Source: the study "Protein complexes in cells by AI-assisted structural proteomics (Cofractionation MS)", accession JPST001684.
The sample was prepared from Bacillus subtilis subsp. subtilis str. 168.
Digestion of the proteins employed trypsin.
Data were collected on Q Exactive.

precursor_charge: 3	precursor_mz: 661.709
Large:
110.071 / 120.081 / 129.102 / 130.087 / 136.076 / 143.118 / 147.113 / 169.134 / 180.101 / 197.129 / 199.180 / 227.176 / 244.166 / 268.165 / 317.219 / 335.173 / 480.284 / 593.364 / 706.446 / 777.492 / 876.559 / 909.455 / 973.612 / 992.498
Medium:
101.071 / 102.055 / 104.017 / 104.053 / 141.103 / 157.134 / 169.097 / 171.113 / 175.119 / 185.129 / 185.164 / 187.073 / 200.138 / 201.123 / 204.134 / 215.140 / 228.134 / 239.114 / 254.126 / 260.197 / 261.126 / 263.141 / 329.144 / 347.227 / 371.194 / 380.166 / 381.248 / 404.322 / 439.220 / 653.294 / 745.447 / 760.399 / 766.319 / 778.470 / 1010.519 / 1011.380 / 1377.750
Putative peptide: ILNGAHTAMTPVALLYGLK - secure
PTMs: none
Molecular formula: C91H151N23O24S
Matched intensity: 70%
Bond coverage: 11 of 18
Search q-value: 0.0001
From protein: Altronate oxidoreductase (uxaB, O34354)
Protein positions: 284-302
Organism: Bacillus subtilis
Neutral mass: 1982.105 Da
Stretches of unproven order: N3-M9
Marked peaks: immonium M = 104.053 | immonium H = 110.071 | y1-18 = 129.102 | y1-17 = 130.087 | immonium Y = 136.076 | int(VA-28) = 143.118 | y1 = 147.113 | int(AL-28) = 157.134 | int(PV-28) = 169.134 | int(VA) = 171.113 | int(AL) = 185.129 | int(PV) = 197.129 | a2 = 199.180 | int(LN-28) = 200.138 | b2 = 227.176 | int(LN) = 228.134 | int(HT) = 239.114 | y2 = 260.197 | int(PVA) = 268.165 | y3 = 317.219 | int(NGAH) = 380.166 | int(PVAL) = 381.248 | y4 = 480.284 | y5 = 593.364 | y6 = 706.446 | b8-18 = 760.399 | y7 = 777.492 | y8 = 876.559 | b9 = 909.455 | y9 = 973.612 | b10-18 = 992.498 | b10 = 1010.519